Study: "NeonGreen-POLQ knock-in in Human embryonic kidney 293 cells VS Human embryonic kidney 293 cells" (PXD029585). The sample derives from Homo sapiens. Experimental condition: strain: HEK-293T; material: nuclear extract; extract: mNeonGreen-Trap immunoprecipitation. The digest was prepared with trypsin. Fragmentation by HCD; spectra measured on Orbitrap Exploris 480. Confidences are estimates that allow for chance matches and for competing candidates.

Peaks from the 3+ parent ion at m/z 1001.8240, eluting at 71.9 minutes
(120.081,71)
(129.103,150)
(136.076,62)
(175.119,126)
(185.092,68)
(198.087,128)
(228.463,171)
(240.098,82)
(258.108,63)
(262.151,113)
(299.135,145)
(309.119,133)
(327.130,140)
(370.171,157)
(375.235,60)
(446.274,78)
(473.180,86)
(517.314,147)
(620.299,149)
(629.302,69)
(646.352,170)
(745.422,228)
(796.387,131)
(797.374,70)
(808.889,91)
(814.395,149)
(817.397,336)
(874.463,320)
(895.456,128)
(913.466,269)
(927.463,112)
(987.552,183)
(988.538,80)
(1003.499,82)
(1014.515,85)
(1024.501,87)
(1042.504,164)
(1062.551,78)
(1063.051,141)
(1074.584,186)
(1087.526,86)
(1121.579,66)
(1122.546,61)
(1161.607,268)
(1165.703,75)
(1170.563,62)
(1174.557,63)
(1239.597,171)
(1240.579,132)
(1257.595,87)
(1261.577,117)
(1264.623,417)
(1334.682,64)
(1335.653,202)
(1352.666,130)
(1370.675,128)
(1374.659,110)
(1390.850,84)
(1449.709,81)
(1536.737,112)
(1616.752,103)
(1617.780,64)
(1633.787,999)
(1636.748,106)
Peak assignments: y1 +R (175.119), y2 +S (262.151), y3 +I (375.235), y4 +A (446.274), y5 +A (517.314), y6 +E (646.352), y7 +V (745.422), y8 +E (874.463), y9 +L (987.552), y10 +S (1074.584), y11 +S (1161.607), y12 +C (1264.623), y13 +A (1335.653), y14 +N (1449.709), y15 +S (1536.737), y16 +P (1633.787), y16^2 (817.397), b7 (814.395), b8 +V (913.466), b9 +E (1042.504), b10 +Q (1170.563), b11 +S (1257.595), b11^2 (629.302), b12 +I (1370.675), y16-NH3 (1616.752), y16-NH3^2 (808.889), b7-H2O (796.387), b7-NH3 (797.374), b8-H2O (895.456), b9-H2O (1024.501), b11-H2O (1239.597), b11-NH3 (1240.579), b11-H2O^2 (620.299), b12-H2O (1352.666), a9 (1014.515), PS internal (185.092), EQ-H2O internal (240.098), EQ internal (258.108), PSN internal (299.135), PSNA internal (370.171), PSNAC internal (473.180)
Sequence: EAEKENLVEQSIPSNACSSLEVEAAISR
Confidence in the match: high
Other possibilities: none
Modifications: none | Calculated monoisotopic mass: 3002.4503 Da | Mass error: -0.0 ppm | Share of listed intensity explained: 75% | Bonds covered: 21 of 27 | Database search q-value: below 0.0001 | Neutral mass: 3002.450 Da